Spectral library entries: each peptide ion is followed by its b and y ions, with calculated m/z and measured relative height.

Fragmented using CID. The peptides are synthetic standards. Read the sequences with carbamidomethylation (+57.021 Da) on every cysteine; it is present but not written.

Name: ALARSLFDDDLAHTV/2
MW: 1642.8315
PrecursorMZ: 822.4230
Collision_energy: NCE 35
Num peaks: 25
356.193 80 y3
412.267 20 b4
427.230 20 y4
540.314 80 y5
552.770 30 b10 2+
609.312 20 b11 2+
612.383 30 b6
616.793 20 y11 2+
644.830 10 b12 2+
655.341 90 y6
713.360 749 b13 2+
730.362 10 y13 2+
759.451 50 b7
763.884 999 b14 2+
770.368 110 y7
786.904 20 y14 2+
874.478 240 b8
885.395 30 y8
989.505 180 b9
1032.463 30 y9
1104.532 310 b10
1217.616 150 b11
1232.579 10 y11
1288.653 729 b12
1425.712 20 b13

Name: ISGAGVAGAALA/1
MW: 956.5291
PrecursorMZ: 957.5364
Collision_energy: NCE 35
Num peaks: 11
473.272 30 y6
485.272 20 b6
556.309 50 b7
613.330 10 b8
629.362 10 y8
684.367 160 b9
700.399 10 y9
755.405 529 b10
757.420 70 y10
844.452 30 y11
868.489 999 b11

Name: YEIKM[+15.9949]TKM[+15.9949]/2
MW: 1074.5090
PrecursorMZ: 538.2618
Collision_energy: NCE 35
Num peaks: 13
166.053 263 y1
293.113 789 b2
294.148 210 y2
392.209 999 y6 2+
395.196 105 y3
406.197 210 b3
455.739 526 b7 2+
456.730 263 y7 2+
670.326 421 y5
681.328 105 b5
782.375 210 b6
783.410 683 y6
910.470 579 b7

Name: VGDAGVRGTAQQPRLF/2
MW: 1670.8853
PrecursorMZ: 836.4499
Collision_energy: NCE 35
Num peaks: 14
435.271 10 y3
532.324 50 y4
655.352 20 b7
660.383 10 y5
665.373 10 y12 2+
697.368 90 b14 2+
700.891 999 y13 2+
753.910 30 b15 2+
758.405 40 y14 2+
788.441 20 y6
859.478 20 y7
1012.517 20 b11
1017.548 70 y9
1140.576 70 b12

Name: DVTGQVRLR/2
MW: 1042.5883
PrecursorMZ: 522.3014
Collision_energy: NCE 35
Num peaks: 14
175.119 40 y1
215.103 30 b2
288.203 30 y2
316.150 10 b3
364.730 40 y6 2+
415.254 90 y7 2+
444.304 10 y3
464.788 999 y8 2+
501.230 20 b5
543.373 10 y4
728.453 20 y6
756.400 30 b7
829.500 10 y7
869.484 50 b8

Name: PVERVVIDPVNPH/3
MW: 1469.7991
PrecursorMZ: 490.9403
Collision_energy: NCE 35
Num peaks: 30
156.077 40 y1
197.128 50 b2
241.640 20 b4 2+
253.130 130 y2
282.150 360 y5 2+
291.174 70 b5 2+
339.664 160 y6 2+
340.708 440 b6 2+
367.172 50 y3
396.206 30 y7 2+
397.250 250 b7 2+
445.740 30 y8 2+
454.764 999 b8 2+
466.241 80 y4
482.272 70 b4
503.290 30 b9 2+
552.824 60 b10 2+
563.294 829 y5
573.325 40 y10 2+
581.341 70 b5
609.846 90 b11 2+
637.846 320 y11 2+
658.372 30 b12 2+
678.321 260 y6
680.409 240 b6
687.380 220 y12 2+
791.405 100 y7
793.493 130 b7
890.473 20 y8
908.520 180 b8

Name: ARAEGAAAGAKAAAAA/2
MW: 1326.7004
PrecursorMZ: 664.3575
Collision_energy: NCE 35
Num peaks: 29
228.146 30 b2
299.183 40 b3
374.203 10 y5
378.193 10 b9 2+
413.712 260 b10 2+
428.225 190 b4
450.749 20 y12 2+
477.759 310 b11 2+
485.247 90 b5
502.298 10 y6
513.278 480 b12 2+
548.797 500 b13 2+
556.284 310 b6
573.336 70 y7
584.315 899 b14 2+
619.834 879 b15 2+
627.321 509 b7
628.839 180 y15 2+
630.357 10 y8
698.358 20 b8
701.394 40 y9
755.379 999 b9
772.431 360 y10
826.417 20 b10
900.490 100 y12
954.512 280 b11
1025.549 130 b12
1096.586 40 b13
1100.569 30 y14